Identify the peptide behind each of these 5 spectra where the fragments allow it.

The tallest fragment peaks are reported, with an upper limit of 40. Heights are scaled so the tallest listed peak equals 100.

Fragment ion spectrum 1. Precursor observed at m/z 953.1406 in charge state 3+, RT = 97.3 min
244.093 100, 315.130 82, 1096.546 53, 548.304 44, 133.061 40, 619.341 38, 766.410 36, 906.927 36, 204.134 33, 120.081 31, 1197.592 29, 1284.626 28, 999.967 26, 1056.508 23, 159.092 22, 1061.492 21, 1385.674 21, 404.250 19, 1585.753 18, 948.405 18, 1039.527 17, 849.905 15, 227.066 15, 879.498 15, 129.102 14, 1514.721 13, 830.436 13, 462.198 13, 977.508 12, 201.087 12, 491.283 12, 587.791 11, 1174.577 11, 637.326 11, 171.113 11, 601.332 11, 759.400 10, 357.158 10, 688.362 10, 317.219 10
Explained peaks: b2 244.093, b3 315.130, y11 1096.546, y6 548.304, y7 619.341, y8 766.410, y2 204.134, immonium F 120.081, y12 1197.592, y13 1284.626, y14 1385.674, y4 404.250, y16 1585.753, y10 1039.527, b2-17 227.066, y9 879.498, y1-18 129.102, y15 1514.721, b4 462.198, int. AE 201.087, y5 491.283, int. GI 171.113, y7-18 601.332, y3 317.219
Best candidate: DQAFGNGSGIIIVAETSTGC[Carbamidomethyl]LFAGSSLGK (firm)
Elemental formula: C123H197N33O43S; Cleavages seen: 18 of 28; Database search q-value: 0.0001; From protein: RNA 3'-terminal phosphate cyclase (RtcA, Q9D7H3); Protein's organism: Mus musculus

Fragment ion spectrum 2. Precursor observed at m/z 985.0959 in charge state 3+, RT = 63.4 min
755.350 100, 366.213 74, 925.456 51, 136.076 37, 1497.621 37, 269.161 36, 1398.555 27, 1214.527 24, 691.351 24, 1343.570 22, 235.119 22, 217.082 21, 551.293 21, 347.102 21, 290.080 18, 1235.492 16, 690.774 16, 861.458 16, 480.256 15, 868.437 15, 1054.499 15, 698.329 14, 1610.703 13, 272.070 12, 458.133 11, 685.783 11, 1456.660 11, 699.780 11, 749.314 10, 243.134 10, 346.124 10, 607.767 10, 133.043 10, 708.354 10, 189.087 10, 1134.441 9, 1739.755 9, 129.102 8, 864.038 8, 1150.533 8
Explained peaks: y7 755.350, y3 366.213, y9 925.456, immonium Y 136.076, b13 1497.621, y2 269.161, b12 1398.555, y11 1214.527, y7-64 691.351, y12 1343.570, int. PH 235.119, b2 217.082, y5 551.293, int. C[Carbamidomethyl]EG 347.102, int. EC[Carbamidomethyl] 290.080, b11 1235.492, b12-18^2 690.774, y9-64 861.458, y4 480.256, y8 868.437, y10 1054.499, y6 698.329, b14 1610.703, int. EC[Carbamidomethyl]-18 272.070, y13 1456.660, b12^2 699.780, b13^2 749.314, int. IE 243.134, b3 346.124, y11^2 607.767, immonium C(cam) 133.043, a2 189.087, b10 1134.441, b15 1739.755, y11-64 1150.533
Best candidate: SEEEEDATKDTYVIEC[Carbamidomethyl]EGIGM[Oxidation]ANPHL (firm)
Elemental formula: C122H189N31O50S2; Cleavages seen: 17 of 25; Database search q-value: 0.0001; From protein: RNA 3'-terminal phosphate cyclase (RtcA, Q9D7H3); Protein's organism: Mus musculus

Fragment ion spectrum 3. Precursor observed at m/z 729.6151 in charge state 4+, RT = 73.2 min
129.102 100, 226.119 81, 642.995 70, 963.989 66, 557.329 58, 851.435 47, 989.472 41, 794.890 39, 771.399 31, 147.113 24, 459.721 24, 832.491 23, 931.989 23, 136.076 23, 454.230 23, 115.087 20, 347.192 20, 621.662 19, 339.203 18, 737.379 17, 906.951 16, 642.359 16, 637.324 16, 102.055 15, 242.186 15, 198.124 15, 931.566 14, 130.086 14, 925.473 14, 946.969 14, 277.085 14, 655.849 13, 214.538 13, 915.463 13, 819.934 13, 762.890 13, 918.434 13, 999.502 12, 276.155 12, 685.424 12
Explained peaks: y1-18 129.102, int. PQ 226.119, y16^3 642.995, y16^2 963.989, y5 557.329, y14^2 851.435, b10 989.472, y13^2 794.890, b8 771.399, y1 147.113, b9^2 459.721, y7 832.491, y16-64^2 931.989, immonium Y 136.076, int. PQID 454.230, y3 347.192, b4-17 339.203, y12^2 737.379, y15-17^2 906.951, b7 642.359, immonium E 102.055, b2 242.186, int. PQ-28 198.124, y8 931.566, y1-17 130.086, b10-64 925.473, int. EM[Oxidation] 277.085, y11^2 655.849, y15^2 915.463, y13-64^2 762.890, b9 918.434, y17^2 999.502, y2 276.155, y6 685.424
Best candidate: LKGGTNAEM[Oxidation]APQIDYTM[Oxidation]MVFKPIAEK (tentative); or LKGGTNAEM[Oxidation]APQIDYTMM[Oxidation]VFKPIAEK (tentative)
From protein: RNA 3'-terminal phosphate cyclase (RtcA, Q9D7H3); Protein's organism: Mus musculus

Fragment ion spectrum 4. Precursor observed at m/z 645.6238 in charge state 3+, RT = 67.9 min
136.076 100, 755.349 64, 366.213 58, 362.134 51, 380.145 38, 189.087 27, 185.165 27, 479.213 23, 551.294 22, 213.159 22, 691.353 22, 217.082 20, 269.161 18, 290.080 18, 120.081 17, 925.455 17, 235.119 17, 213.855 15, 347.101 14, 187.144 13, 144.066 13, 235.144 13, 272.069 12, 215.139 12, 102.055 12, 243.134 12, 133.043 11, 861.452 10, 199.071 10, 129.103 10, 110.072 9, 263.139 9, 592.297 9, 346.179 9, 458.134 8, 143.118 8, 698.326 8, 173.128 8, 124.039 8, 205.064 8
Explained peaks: immonium Y 136.076, y7 755.349, y3 366.213, b3-18 362.134, b3 380.145, a2 189.087, int. VI-28 185.165, b4 479.213, y5 551.294, int. VI 213.159, y7-64 691.353, b2 217.082, y2 269.161, int. EC[Carbamidomethyl] 290.080, y9 925.455, int. PH 235.119, int. C[Carbamidomethyl]EG 347.101, int. YV-28 235.144, int. EC[Carbamidomethyl]-18 272.069, int. IE-28 215.139, immonium E 102.055, int. IE 243.134, immonium C(cam) 133.043, y9-64 861.452, b2-18 199.071, immonium H 110.072, int. YV 263.139, b5 592.297, y6 698.326, int. GM[Oxidation] 205.064
Best candidate: DTYVIEC[Carbamidomethyl]EGIGM[Oxidation]ANPHL (firm)
Elemental formula: C82H127N21O29S2; Cleavages seen: 10 of 16; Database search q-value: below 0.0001; From protein: RNA 3'-terminal phosphate cyclase (RtcA, Q9D7H3); Protein's organism: Mus musculus

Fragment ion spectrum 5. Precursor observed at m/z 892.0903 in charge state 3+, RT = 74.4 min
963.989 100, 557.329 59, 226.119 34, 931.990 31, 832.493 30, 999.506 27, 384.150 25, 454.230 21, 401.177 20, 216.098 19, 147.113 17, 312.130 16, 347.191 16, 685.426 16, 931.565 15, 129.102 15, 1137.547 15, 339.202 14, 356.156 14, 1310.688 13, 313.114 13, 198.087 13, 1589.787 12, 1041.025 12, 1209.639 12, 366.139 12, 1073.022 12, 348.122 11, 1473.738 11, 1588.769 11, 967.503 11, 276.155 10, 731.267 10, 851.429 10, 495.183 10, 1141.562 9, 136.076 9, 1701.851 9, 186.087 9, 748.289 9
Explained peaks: y16^2 963.989, y5 557.329, int. PQ 226.119, y16-64^2 931.990, y7 832.493, y17^2 999.506, b5-17 384.150, int. PQID 454.230, b5 401.177, b3 216.098, y1 147.113, b4-18 312.130, y3 347.191, y6 685.426, y8 931.565, y1-18 129.102, y19^2 1137.547, int. PQI 339.202, y11 1310.688, b4-17 313.114, b3-18 198.087, y18-64^2 1041.025, y10 1209.639, y18^2 1073.022, int. AEM[Oxidation] 348.122, y12 1473.738, y13 1588.769, y17-64^2 967.503, y2 276.155, b8-17 731.267, y14^2 851.429, immonium Y 136.076, y14 1701.851, int. NA 186.087, b8 748.289
Best candidate: GGTNAEM[Oxidation]APQIDYTMM[Oxidation]VFKPIAEK (fair); or GGTNAEM[Oxidation]APQIDYTM[Oxidation]MVFKPIAEK (speculative)
From protein: RNA 3'-terminal phosphate cyclase (RtcA, Q9D7H3); Protein's organism: Mus musculus

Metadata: The sample was obtained from Mus musculus. Cleavage enzyme: trypsin. Spectra were acquired on Q Exactive HF.